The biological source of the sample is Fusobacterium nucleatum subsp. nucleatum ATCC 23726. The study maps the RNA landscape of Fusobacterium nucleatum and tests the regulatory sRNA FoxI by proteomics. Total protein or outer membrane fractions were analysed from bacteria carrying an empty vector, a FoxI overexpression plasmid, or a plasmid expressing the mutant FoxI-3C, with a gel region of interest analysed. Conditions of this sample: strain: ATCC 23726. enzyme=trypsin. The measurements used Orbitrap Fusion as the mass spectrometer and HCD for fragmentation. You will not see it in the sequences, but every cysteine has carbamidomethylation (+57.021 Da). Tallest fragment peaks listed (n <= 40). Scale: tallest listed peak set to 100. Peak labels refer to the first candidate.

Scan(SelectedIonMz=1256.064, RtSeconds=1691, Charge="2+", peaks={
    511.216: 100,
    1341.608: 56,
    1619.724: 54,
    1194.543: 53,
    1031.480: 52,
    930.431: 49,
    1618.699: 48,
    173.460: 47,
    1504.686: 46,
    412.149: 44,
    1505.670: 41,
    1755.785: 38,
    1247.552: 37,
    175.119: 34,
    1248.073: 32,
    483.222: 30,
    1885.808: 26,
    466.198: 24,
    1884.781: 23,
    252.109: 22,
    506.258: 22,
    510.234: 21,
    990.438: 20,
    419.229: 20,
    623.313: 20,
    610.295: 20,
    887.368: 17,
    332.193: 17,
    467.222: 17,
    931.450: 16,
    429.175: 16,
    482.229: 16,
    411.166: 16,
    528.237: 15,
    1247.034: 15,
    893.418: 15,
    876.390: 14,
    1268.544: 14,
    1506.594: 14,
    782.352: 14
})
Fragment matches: 175.119 -> y1, 467.222 -> y3, 623.313 -> y5, 930.431 -> y8, 1031.480 -> y9, 1194.543 -> y10, 1341.608 -> y11, 1504.686 -> y12, 1618.699 -> y13, 1755.785 -> y14, 1884.781 -> y15, 429.175 -> b4, 528.237 -> b5, 893.418 -> b8, 411.166 -> b4-H2O, 412.149 -> b4-NH3, 510.234 -> b5-H2O, 511.216 -> b5-NH3, 876.390 -> b8-NH3, 990.438 -> b9-NH3, 782.352 -> b13-H2O(2+), 1247.034 -> prec-H2O(2+), 1247.552 -> prec-NH3(2+), 252.109 -> internal HN, 483.222 -> internal YGVY
Rank 1: QGENVVEHNYFYTGSYGVYER
Certainty: 99%
Modifications: none | Formula: C113H155N29O37 | Share of listed intensity explained: 68% | Cleavages seen: 13 of 20 | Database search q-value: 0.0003 | Protein's organism: Fusobacterium nucleatum | Order not fixed by the main ion series: Q1-N4, G14-Y16, G17-V18, Y19-E20